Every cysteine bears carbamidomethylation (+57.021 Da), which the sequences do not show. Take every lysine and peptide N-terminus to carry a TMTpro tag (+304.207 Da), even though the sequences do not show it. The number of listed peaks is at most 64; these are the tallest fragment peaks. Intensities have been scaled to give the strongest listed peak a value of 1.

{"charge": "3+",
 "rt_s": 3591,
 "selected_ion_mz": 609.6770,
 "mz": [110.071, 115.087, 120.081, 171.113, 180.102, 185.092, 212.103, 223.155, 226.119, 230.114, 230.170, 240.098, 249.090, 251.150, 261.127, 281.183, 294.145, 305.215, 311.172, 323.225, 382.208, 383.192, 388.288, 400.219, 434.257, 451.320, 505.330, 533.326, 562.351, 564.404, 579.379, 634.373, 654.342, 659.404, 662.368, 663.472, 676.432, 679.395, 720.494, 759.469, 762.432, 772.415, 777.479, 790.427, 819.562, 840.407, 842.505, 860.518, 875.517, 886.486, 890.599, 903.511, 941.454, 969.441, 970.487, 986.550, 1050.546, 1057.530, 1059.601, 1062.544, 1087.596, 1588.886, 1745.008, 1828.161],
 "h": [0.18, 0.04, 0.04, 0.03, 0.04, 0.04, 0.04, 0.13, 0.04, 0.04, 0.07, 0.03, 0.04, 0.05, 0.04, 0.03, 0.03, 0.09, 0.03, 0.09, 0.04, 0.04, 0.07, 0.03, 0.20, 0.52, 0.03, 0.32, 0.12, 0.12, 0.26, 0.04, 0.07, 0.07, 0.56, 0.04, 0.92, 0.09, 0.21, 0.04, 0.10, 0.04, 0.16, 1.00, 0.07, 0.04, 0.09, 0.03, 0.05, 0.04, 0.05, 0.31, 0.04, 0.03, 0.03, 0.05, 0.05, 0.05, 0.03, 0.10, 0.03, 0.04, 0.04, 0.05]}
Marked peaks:
b4 790.427
y3 676.432
b3 662.368
y1 451.320
b2 533.326
b5 903.511
y2 579.379
b1 434.257
y4 777.479
y2-NH3 562.351
a4 762.432
tag ion 305.215
y3-NH3 659.404
a5 875.517
b6 1050.546
b6-CH4SO 986.550
int. PQ 226.119
y4-H2O 759.469
b4-H2O 772.415
b5-NH3 886.486
a3 634.373
int. M(ox)T 249.090
int. LM(ox) 261.127
y5-CH4SO 860.518
a2 505.330
b7-CH4SO 1087.596
Proposed sequence: EVEQLM(ox)TPQK, probability 99%
Modified residues: oxidation on M6
Chemical formula: C67[13C]14H137N15[15N]4O25S
Calculated monoisotopic mass: 1826.0105 Da
Mass error: -0.7 ppm
Matched intensity: 69%
From protein: Fatty-acid amide hydrolase 1 (Faah, P97612)
Protein positions: 567-576
Measured neutral mass: 1826.009 Da

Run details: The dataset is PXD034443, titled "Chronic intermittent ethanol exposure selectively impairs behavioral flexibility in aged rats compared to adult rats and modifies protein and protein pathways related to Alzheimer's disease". The sample was prepared from Rattus norvegicus. Sample details: material: hippocampus; time: young adult (8 weeks old at start); tmt mix: ethanol gavage and water gavage rats; fraction: 1. The proteins underwent trypsin digestion. MS used: Q Exactive HF.